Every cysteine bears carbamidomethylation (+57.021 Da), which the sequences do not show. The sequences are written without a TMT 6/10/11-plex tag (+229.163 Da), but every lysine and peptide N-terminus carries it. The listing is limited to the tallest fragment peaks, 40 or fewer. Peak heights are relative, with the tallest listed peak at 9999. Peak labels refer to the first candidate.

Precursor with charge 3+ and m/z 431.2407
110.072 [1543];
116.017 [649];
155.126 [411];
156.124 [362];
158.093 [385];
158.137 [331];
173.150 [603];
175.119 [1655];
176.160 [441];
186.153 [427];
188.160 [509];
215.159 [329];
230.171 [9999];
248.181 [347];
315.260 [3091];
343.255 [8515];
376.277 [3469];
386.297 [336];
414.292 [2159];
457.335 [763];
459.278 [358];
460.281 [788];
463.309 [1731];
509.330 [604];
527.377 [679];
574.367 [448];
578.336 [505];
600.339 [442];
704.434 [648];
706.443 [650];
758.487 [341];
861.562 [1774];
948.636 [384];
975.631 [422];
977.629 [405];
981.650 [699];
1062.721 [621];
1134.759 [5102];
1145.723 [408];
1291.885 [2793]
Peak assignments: [(230.171, "cleaved tag"), (315.260, "a1"), (343.255, "b1"), (376.277, "y1"), (463.309, "y2"), (578.336, "y3"), (600.339, "b3")]
Candidate sequences:
1. IPCNDSK (prob. 98%)
Modifications: only the fixed ones | Elemental formula: C49[13C]8H96N12[15N]2O17S | Bonds covered: 5 of 6 | From protein: Eukaryotic translation initiation factor 3 subunit I (EIF3I, Q13347) | Position in protein: 142-148 | Residues whose order the peaks leave open: P2-C3

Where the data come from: The sample analysed here came from Homo sapiens. Recorded for this sample: strain: iPSC line with NKX2-1 GFP and SFTPC tdTomato reporters; material: iPSC-derived alveolar epithelial type 2 cells; genotype: doxycycline-inducible KRAS G12D in AAVS1; extract: whole proteome; tmt mix: doxycycline vs vehicle. Protein digestion was performed with trypsin. For these measurements the instrument was Q Exactive HF-X. Charge deconvolution was applied to those fragments whose charge was readable.